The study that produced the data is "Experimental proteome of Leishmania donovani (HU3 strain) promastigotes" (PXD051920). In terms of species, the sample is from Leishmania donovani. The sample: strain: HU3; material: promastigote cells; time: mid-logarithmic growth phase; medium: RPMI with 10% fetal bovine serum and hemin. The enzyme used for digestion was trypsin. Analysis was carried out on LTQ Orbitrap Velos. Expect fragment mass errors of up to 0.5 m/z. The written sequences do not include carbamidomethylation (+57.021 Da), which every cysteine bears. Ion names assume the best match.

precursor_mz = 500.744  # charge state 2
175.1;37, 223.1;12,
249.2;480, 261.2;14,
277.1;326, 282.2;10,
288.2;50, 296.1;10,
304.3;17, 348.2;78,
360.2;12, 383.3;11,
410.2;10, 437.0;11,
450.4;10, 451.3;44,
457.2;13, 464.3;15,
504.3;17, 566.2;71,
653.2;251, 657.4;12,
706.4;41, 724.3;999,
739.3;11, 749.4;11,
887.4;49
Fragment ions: y1 +R 175.1 | y3 +FE 451.3 | y4 +D 566.2 | y5 +S 653.2 | y6 +A 724.3 | y7 +Y 887.4 | b2 +LY 277.1 | b3 +A 348.2 | y6-H2O 706.4 | a2 249.2
Shortlist:
  LYASDFER | secure
Share of listed intensity explained: 91% | Backbone bonds with an ion: 6 of 7